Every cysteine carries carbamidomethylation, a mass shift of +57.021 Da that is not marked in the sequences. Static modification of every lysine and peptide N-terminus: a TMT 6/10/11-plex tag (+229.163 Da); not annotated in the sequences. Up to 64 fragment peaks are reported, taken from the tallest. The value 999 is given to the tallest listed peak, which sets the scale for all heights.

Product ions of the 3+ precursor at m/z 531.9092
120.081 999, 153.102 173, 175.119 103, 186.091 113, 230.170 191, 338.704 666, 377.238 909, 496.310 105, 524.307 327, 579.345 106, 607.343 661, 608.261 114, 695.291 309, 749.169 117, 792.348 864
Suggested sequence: FFT[Phospho]PPSCWSR (99%)
Modifications: phosphorylation on T3
Precursor error: +0.5 ppm
Bonds covered: 6 of 9
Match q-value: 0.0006
Taxon: Mus musculus
Observed mass: 1592.706 Da
Assigned peaks: Imm-F = 120.081; b1 = 377.238; y6 = 792.348; b3-H3PO4 = 607.343; b2 = 524.307; y5 = 695.291; whole tag = 230.170; y4 = 608.261; a2 = 496.310; y1 = 175.119

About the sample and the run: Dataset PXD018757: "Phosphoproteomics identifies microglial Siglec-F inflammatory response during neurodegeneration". Taxon: Mus musculus. Experimental condition: method: TMT labelled, phosphopeptide enrichment, LC-MS/MS. The protease here was trypsin. Fragmentation used: HCD.